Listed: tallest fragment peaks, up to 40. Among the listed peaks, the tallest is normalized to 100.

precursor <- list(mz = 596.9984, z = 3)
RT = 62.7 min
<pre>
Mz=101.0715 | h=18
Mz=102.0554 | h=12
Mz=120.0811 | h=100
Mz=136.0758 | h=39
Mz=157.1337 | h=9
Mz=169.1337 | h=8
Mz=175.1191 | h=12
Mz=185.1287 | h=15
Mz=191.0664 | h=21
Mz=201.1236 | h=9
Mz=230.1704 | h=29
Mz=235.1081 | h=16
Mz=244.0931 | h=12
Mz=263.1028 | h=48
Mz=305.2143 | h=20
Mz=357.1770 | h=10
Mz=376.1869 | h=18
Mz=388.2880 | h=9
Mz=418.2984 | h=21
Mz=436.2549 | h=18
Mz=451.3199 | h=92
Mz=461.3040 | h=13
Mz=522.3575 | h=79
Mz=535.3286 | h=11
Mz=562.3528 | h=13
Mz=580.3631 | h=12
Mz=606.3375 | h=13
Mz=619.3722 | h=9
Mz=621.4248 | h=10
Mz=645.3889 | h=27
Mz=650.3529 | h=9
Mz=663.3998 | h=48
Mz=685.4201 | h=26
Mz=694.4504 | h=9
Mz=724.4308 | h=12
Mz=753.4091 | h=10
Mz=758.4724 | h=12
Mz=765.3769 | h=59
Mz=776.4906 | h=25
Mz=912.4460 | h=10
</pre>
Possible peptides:
  (tmtpro)-MVDDFQQVAK(tmtpro) | 0.99
Error: -0.2 ppm
Bond coverage: 8 of 9
Taxon: Arabidopsis thaliana
Fragment matches:
imm. Q: 101.0715
imm. F: 120.0811
int DF-CO: 235.1081
int DF: 263.1028
whole tag: 305.2143
b1: 436.2549
y1: 451.3199
y2: 522.3575
b2: 535.3286
y3: 621.4248
b3: 650.3529
b4: 765.3769
b5: 912.4460

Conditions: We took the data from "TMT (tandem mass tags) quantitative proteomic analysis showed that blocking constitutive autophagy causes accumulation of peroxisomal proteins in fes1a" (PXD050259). Sample: Arabidopsis thaliana. The proteins had been digested by trypsin. The instrument in this experiment was Q Exactive HF; ions were fragmented by HCD.